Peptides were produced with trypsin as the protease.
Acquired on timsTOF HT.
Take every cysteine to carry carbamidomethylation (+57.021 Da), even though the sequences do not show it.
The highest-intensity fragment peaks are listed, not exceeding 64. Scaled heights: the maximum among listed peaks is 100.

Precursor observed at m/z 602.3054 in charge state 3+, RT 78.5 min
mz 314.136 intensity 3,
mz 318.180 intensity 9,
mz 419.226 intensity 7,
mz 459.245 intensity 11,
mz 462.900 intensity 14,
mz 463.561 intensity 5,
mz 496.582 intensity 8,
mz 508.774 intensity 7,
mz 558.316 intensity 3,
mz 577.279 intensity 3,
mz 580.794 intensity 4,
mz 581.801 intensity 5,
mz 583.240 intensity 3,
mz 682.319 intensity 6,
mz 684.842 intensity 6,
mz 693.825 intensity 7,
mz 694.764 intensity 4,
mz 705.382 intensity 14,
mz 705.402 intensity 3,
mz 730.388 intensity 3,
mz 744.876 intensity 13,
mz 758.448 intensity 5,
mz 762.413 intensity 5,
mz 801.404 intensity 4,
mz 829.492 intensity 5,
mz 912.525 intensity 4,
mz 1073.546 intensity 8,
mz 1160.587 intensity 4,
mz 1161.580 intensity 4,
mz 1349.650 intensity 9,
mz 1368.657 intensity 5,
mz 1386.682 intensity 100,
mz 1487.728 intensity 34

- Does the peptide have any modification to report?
  The answer is no.

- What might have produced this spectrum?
  GFITPESGPDVFVHFR [99%]

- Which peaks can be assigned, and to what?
  y3 (459.25) | y4 (558.32) | y5 (705.38) | y8++ (508.77) | y9 (1073.55) | y10 (1160.59) | y10++ (580.79) | y12 (1386.68) | y13 (1487.73) | y13+++ (496.58) | b3 (318.18) | b4 (419.23) | y12-H2O (1368.66) | y12-H2O++ (684.84) | internal-PES (314.14) | y10 iso1 (1161.58)